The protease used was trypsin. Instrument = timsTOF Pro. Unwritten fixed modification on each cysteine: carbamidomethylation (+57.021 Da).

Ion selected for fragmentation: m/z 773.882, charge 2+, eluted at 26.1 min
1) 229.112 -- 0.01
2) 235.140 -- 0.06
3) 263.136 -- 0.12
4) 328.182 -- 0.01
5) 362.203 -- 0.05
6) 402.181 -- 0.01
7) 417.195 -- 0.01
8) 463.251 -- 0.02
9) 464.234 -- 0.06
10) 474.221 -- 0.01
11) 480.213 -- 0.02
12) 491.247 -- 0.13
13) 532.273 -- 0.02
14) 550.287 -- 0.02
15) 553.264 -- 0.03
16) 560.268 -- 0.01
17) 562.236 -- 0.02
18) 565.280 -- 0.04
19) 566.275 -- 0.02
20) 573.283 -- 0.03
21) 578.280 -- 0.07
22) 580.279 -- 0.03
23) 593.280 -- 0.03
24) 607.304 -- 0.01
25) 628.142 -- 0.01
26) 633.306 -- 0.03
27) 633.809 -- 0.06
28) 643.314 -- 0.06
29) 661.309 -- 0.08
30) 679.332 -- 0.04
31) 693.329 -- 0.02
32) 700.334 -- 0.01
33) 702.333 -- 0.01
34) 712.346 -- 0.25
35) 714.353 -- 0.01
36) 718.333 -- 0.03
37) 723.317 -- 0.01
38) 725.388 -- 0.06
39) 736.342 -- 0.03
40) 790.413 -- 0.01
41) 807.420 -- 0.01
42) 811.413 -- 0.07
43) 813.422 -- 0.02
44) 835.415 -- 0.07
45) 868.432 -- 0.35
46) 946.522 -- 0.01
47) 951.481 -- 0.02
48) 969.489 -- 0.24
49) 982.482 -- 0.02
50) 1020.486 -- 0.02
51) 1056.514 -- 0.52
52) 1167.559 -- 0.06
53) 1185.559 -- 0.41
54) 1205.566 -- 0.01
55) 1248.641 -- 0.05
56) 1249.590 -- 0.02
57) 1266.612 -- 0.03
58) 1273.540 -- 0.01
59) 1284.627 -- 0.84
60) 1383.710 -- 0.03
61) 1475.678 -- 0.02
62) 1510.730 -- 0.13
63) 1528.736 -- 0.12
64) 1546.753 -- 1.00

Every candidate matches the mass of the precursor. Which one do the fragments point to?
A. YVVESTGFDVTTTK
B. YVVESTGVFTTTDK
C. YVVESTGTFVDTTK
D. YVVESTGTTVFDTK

Best fit: B

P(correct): 99%
Explained peaks: 235.14 (a2), 263.14 (b2), 328.18 (internal VVE), 362.20 (b3), 417.20 (internal VEST), 463.25 (a4), 464.23 (y4), 491.25 (b4), 550.29 (a5), 560.27 (b5-H2O), 565.28 (y5), 578.28 (b5), 593.28 (y11++), 633.81 (y12-H2O++), 661.31 (b6-H2O), 679.33 (b6), 712.35 (y6), 718.33 (b7-H2O), 736.34 (b7), 807.42 (a8), 811.41 (y7), 835.42 (b8), 868.43 (y8), 951.48 (y9-H2O), 969.49 (y9), 982.48 (b9), 1056.51 (y10), 1167.56 (y11-H2O), 1185.56 (y11), 1266.61 (y12-H2O), 1284.63 (y12), 1383.71 (y13), 1546.75 (precursor)